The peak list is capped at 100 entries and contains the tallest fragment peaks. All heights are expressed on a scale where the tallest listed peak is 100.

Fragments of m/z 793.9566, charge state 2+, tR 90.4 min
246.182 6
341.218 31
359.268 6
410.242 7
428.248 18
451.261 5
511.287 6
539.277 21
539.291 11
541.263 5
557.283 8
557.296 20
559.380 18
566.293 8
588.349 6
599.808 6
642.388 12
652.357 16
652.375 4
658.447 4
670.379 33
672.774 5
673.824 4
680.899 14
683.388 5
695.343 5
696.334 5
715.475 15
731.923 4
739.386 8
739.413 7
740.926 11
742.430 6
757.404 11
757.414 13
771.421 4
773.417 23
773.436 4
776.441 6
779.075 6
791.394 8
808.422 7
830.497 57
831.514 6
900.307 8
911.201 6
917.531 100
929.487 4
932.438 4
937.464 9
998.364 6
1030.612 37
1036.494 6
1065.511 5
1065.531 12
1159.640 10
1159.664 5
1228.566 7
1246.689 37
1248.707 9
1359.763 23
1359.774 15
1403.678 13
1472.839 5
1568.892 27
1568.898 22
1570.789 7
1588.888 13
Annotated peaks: 246.182 = y2 +VK | 359.268 = y3 +I | 559.380 = y5 +SL | 658.447 = y6 +V | 715.475 = y7 +G | 830.497 = y8 +N(+0.98) | 917.531 = y9 +S | 1030.612 = y10 +L | 1159.664 = y11 +E | 1246.689 = y12 +S | 1359.774 = y13 +L | 1472.839 = y14 +L | 341.218 = b3 +NLL | 428.248 = b4 +S | 557.296 = b5 +E | 670.379 = b6 +L | 757.404 = b7 +S | 410.242 = b4-H2O | 539.277 = b5-H2O | 652.375 = b6-H2O | 739.386 = b7-H2O
Matches:
1. NLLSELSN(+0.98)GVSLIVK, 99%
Modifications: deamidation on N8; Explained intensity: 52%; Backbone bonds with an ion: 12 of 14; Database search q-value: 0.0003; Observed mass: 1585.899 Da

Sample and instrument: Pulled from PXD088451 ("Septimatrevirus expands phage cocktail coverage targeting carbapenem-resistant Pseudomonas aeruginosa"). Proteins were subjected to digestion with trypsin. The instrument in this experiment was timsTOF HT.